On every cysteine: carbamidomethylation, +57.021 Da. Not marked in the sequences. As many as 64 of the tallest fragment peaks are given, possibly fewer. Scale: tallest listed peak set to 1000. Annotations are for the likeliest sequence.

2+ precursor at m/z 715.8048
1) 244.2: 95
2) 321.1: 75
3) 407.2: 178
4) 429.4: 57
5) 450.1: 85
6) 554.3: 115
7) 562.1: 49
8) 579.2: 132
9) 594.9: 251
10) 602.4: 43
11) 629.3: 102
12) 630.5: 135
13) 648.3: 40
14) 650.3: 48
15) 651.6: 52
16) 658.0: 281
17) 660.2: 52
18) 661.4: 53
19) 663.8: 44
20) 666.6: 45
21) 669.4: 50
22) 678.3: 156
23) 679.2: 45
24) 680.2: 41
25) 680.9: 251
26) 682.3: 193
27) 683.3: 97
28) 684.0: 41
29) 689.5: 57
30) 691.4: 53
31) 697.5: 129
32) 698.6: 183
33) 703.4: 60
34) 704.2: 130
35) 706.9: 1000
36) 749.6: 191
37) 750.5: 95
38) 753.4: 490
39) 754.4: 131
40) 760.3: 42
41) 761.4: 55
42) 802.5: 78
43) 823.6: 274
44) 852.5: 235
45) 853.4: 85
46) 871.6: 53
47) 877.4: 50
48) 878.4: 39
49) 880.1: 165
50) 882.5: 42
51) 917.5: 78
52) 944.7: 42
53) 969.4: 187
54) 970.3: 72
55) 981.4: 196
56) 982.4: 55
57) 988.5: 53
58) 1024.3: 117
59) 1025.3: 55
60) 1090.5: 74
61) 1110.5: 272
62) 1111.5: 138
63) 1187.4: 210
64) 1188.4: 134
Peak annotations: 244.2 (y2) | 321.1 (b2) | 407.2 (y3) | 450.1 (b3) | 554.3 (y4) | 562.1 (b4-NH3) | 579.2 (b4) | 650.3 (a5) | 660.2 (b5-H2O) | 678.3 (b5) | 679.2 (b5 13C) | 682.3 (y5) | 683.3 (y5 13C) | 706.9 (prec-H2O^2+) | 753.4 (y6) | 754.4 (y6 13C) | 852.5 (y7) | 853.4 (y7 13C) | 877.4 (b7) | 981.4 (y8) | 982.4 (y8 13C) | 1024.3 (b8) | 1025.3 (b8 13C) | 1110.5 (y9) | 1111.5 (y9 13C) | 1187.4 (b9) | 1188.4 (b9 13C)
Sequence: CCEEVAQFYPK [firm]
Mods: only the fixed ones; Theoretical neutral mass: 1429.6006 Da; Matched intensity: 55%; Cleavages seen: 8 of 10; Neutral mass: 1429.595 Da; Residues the ladder does not order: P10-K11

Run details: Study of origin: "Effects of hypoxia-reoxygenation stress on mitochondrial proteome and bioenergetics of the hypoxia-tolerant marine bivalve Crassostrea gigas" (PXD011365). The analysed material came from Magallana gigas. Recorded for this sample: material: gill mitochondria; extract: phosphoprotein-enriched mitochondrial proteins. Digestion protease: trypsin. Fragment masses are of low resolution, good to about 0.5 m/z.